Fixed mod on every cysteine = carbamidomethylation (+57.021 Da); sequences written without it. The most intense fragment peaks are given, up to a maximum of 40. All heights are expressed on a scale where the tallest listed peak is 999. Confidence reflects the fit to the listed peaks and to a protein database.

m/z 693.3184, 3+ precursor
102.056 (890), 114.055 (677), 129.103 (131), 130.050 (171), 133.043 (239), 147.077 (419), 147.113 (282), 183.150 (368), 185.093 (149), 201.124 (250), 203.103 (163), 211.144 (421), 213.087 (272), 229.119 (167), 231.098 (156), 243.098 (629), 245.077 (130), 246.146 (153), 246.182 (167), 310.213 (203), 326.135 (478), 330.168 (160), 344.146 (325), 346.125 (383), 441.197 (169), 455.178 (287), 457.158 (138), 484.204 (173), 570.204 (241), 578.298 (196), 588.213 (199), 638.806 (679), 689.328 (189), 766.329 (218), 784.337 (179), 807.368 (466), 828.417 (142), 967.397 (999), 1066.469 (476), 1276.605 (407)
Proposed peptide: (ac)-AETEDITPLVCDNGSGMVK 99%
Molecular formula: C85H140N22O34S2
Calculated monoisotopic mass: 2076.9344 Da
Precursor mass error: -0.5 ppm
Neutral mass: 2076.933 Da
Order taken from the database: E4-D5, P8-L9, D12-N13, G14-M17
Fragment annotation: {"y9": 967.397, "imm E": 102.056, "y12 2+": 638.806, "b1": 114.055, "b2": 243.098, "b3-H2O": 326.135, "y10": 1066.469, "y8": 807.368, "PL internal": 211.144, "y12": 1276.605, "TED internal": 346.125, "PL-CO internal": 183.150, "b3": 344.146, "b4-H2O": 455.178, "y1": 147.113, "ET-H2O internal": 213.087, "DI-CO internal": 201.124, "b5-H2O": 570.204, "imm C(cam)": 133.043, "PLV internal": 310.213, "b5": 588.213, "y6": 578.298, "y13 2+": 689.328, "b7-H2O": 784.337, "y9 2+": 484.204, "y2": 246.182, "DI internal": 229.119, "ET-CO internal": 203.103, "DIT internal": 330.168, "ET internal": 231.098, "y1-H2O": 129.103, "ED internal": 245.077}

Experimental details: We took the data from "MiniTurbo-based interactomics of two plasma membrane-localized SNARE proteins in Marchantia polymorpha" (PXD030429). The biological source of the sample is Marchantia polymorpha. The proteins had been digested by trypsin. Instrument used: Q Exactive. Fragmentation used: HCD.